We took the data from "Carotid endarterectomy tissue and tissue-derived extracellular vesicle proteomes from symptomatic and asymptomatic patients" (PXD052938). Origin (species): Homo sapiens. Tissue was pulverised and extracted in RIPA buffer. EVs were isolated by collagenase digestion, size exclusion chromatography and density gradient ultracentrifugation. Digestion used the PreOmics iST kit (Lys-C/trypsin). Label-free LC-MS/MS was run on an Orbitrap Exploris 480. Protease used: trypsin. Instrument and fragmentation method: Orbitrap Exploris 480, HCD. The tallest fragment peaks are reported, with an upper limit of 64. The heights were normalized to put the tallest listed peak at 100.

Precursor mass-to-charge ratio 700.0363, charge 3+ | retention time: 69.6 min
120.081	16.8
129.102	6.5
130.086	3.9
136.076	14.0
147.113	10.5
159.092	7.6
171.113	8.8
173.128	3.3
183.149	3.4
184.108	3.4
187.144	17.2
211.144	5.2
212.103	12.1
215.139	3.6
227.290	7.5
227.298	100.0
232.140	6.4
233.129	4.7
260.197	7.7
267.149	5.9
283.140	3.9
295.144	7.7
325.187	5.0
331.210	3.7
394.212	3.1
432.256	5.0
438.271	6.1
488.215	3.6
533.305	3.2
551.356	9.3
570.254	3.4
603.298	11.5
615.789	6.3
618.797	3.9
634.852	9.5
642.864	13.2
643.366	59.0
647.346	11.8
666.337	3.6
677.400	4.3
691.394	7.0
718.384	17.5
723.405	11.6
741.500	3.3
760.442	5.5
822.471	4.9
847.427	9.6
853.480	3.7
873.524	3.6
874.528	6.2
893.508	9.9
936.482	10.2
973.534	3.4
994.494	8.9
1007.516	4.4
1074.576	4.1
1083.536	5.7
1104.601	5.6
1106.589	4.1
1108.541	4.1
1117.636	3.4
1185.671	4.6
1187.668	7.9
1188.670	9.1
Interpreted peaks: [(120.081, "imm F"), (184.108, "a3"), (212.103, "b3"), (232.140, "y2"), (283.140, "internal APN"), (325.187, "b4"), (331.210, "y3"), (432.256, "y4"), (438.271, "b5"), (488.215, "internal PNFE"), (533.305, "y5"), (551.356, "b6"), (603.298, "y11++"), (647.346, "y6"), (718.384, "y7"), (723.405, "b8"), (822.471, "b9"), (847.427, "y8"), (893.508, "b10"), (994.494, "y9"), (1104.601, "b12"), (1108.541, "y10")]
First choice: PGGLLLGDVAPNFEANTTVGR (99%)
PTMs: none | Monoisotopic mass: 2097.0855 Da | Precursor error: +0.8 ppm | Taxon: Homo sapiens | Measured neutral mass: 2097.087 Da | Order not fixed by the main ion series: P1-G3, G7-D8, G20-R21